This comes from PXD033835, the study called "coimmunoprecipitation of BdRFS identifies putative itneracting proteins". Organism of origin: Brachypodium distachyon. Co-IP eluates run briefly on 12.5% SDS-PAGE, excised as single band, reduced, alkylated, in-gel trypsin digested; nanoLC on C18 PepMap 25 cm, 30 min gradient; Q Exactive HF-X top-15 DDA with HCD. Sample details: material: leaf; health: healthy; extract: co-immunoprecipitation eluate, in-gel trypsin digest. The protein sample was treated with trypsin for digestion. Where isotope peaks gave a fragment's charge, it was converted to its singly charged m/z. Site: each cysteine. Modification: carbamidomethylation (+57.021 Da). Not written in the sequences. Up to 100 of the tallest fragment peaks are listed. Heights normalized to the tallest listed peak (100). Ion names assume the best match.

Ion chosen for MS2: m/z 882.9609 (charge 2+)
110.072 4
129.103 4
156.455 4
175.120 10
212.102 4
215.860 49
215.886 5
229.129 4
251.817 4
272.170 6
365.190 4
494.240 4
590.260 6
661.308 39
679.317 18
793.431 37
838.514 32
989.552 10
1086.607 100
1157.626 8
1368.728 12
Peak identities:
- 175.120: y1+ +R
- 272.170: y2+ +P
- 793.431: y9+
- 989.552: y11+ +PV
- 1086.607: y12+ +P
- 1157.626: y13+ +A
- 1368.728: y16+ +PGG
- 494.240: b7+
- 679.317: b10+ +GGA
- 590.260: b9-H2O+
- 661.308: b10-H2O+
- 212.102: int GGP
Candidate peptides: {"AGGPGGPGGAPPVPGAGAPAPR": "90%"}
Precursor error: +0.3 ppm
Bond coverage: 8 of 21
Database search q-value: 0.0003
Source protein: 40S ribosomal protein S26 (LOC100834999, I1GLN7)
Taxon: Brachypodium distachyon